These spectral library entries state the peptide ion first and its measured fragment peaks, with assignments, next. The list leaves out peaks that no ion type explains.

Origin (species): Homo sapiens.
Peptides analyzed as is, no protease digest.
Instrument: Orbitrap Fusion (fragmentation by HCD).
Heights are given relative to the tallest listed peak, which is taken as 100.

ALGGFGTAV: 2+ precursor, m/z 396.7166
72.081 | 100% V immonium / 118.086 | 88% y1 / 86.096 | 64% L/I immonium / 157.134 | 60% a2 / 120.081 | 51% F immonium
657.336 | 30% b8-H2O / 189.123 | 30% y2 / 586.299 | 25% b7-H2O / 185.129 | 23% b2 / 675.346 | 17% b8
604.309 | 9% b7 / 288.135 | 9% FGT-H2O internal / 590.294 | 8% y7-H2O / 177.102 | 7% GF-CO internal / 212.103 | 7% GTA-H2O internal
608.304 | 7% y7 / 205.097 | 6% GF internal / 262.119 | 6% GGF internal / 74.060 | 6% T immonium / 141.066 | 6% GT-H2O internal
647.351 | 5% a8 / 159.076 | 5% GT internal / 418.245 | 5% a5 / 171.113 | 5% y2-H2O / 173.092 | 4% TA internal
145.097 | 3% TA-CO internal / 299.172 | 3% b4 / 228.135 | 3% LGG internal / 576.315 | 3% a7 / 230.114 | 3% GTA internal
446.240 | 3% b5 / 242.150 | 3% b3 / 387.711 | 3% parent-H2O++ / 319.141 | 3% GGFG internal / 503.263 | 2% b6
100.076 | 2% y1-H2O / 306.145 | 2% FGT internal / 155.082 | 2% TA-H2O internal / 115.050 | 2% GG internal
Reliability: confident

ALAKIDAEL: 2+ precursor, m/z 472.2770
86.096 | 100% L/I immonium / 132.102 | 64% y1 / 812.451 | 60% b8 / 157.134 | 52% a2 / 759.425 | 41% y7
185.129 | 31% b2 / 84.081 | 25% K-NH3 immonium / 102.055 | 17% E immonium / 201.124 | 17% ID-CO internal / 683.409 | 17% b7
243.134 | 12% y2-H2O / 84.044 | 12% E-H2O immonium / 200.140 | 10% AK internal / 463.273 | 10% parent-H2O++ / 406.730 | 9% b8++
741.414 | 8% y7-H2O / 428.251 | 7% AKID internal / 612.372 | 6% b6 / 688.388 | 5% y6 / 201.087 | 5% AE internal
256.166 | 4% b3 / 497.345 | 4% b5 / 229.119 | 4% ID internal / 429.199 | 4% y4-H2O / 313.224 | 4% LAK internal
479.335 | 3% b5-H2O / 794.440 | 3% b8-H2O / 300.156 | 3% IDA internal / 357.213 | 3% KID internal / 261.145 | 3% y2
316.114 | 3% DAE internal / 187.072 | 3% DA internal / 159.076 | 2% DA-CO internal / 173.092 | 2% AE-CO internal / 384.261 | 2% b4
242.187 | 2% KI internal
Reliability: confident